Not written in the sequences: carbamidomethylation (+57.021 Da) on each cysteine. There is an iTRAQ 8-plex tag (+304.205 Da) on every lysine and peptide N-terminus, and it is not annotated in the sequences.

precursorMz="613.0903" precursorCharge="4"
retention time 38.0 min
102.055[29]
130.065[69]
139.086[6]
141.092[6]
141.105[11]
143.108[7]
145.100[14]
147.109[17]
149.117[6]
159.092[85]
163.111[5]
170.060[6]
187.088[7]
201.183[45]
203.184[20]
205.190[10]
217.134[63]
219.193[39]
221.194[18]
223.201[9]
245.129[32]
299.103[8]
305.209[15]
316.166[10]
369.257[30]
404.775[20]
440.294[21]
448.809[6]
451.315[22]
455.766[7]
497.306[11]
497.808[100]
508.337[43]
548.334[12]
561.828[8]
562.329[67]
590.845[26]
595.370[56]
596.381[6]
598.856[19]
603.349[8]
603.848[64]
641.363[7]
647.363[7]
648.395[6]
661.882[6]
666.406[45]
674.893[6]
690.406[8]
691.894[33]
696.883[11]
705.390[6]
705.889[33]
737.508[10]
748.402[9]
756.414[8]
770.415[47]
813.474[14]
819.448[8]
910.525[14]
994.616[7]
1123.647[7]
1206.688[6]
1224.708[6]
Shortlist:
1. KAADETWEPFASGK (99%)
Elemental formula: C90[13C]21H173N26[15N]3O32
Theoretical neutral mass: 2448.3417 Da
Backbone bonds with an ion: 13 of 13
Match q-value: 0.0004
Precursor neutral mass: 2448.332 Da
Order taken from the database: none
Ion assignments:
ion	m/z
y1	451.32
y2	508.34
y3	595.37
y4	666.41
y5	813.47
y6	910.53
y6++	455.77
b1	737.51
b1++	369.26
b2++	404.78
b3++	440.29
b4	994.62
b4++	497.81
b5	1123.65
b5++	562.33
b6	1224.71
b7++	705.89
b8++	770.42
y4-H2O	648.40
b6-H2O	1206.69
b6-H2O++	603.85
b7-H2O++	696.88
int(PF-CO)	217.13
int(PF)	245.13
int(PFA)	316.17
immonium E	102.06
immonium W	159.09
intact tag	305.21

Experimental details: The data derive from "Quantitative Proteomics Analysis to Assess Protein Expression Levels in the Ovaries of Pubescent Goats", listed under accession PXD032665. Source species: Capra hircus. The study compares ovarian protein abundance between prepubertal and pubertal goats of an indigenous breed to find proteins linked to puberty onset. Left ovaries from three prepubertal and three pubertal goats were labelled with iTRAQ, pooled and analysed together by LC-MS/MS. Sample details: strain: Anhui white goat; material: ovary; itraq mix: prepubertal and pubertal ovaries. enzyme=trypsin. Mass spectrometer used: Q Exactive HF.